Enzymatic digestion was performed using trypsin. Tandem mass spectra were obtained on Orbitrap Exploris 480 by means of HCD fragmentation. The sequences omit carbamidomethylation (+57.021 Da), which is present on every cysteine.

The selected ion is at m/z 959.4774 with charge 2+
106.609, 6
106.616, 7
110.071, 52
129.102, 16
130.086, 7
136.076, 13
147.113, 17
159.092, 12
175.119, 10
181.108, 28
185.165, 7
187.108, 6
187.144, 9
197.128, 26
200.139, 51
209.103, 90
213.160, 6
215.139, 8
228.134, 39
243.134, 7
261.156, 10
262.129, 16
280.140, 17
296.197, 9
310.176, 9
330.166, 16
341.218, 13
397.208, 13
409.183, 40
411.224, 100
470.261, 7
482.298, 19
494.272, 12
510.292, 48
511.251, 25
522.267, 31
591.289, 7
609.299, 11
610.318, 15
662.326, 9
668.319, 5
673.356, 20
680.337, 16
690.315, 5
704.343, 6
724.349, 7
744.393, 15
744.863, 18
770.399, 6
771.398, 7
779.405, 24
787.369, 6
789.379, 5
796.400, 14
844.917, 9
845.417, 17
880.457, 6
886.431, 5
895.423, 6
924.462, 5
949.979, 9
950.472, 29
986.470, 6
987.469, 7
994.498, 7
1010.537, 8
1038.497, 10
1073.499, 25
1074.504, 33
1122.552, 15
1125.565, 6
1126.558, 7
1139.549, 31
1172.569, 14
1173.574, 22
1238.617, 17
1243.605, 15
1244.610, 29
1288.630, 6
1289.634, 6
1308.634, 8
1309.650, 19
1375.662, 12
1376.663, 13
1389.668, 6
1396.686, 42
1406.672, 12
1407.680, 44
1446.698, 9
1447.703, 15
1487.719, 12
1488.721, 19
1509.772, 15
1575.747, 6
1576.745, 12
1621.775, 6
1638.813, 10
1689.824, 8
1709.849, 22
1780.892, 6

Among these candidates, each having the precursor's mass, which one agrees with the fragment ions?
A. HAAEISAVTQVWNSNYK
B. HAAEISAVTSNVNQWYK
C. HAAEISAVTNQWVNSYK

C, peptide HAAEISAVTNQWVNSYK.

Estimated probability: 0.99
Ion assignments:
147.11	y1+
310.18	y2+
397.21	y3+
511.25	y4+
610.32	y5+
796.40	y6+
924.46	y7+
1038.50	y8+
1139.55	y9+
1238.62	y10+
1309.65	y11+
1396.69	y12+
1509.77	y13+
1638.81	y14+
1709.85	y15+
1780.89	y16+
209.10	b2+
280.14	b3+
409.18	b4+
522.27	b5+
609.30	b6+
680.34	b7+
779.41	b8+
880.46	b9+
994.50	b10+
1122.55	b11+
1308.63	b12+
886.43	b16++
129.10	y1-H2O+
130.09	y1-NH3+
1621.78	y14-NH3+
262.13	b3-H2O+
591.29	b6-H2O+
662.33	b7-H2O+
181.11	a2+
494.27	a5+
950.47	parent-H2O++
215.14	int EI-CO
243.13	int EI
330.17	int EIS
110.07	Imm-H
136.08	Imm-Y
159.09	Imm-W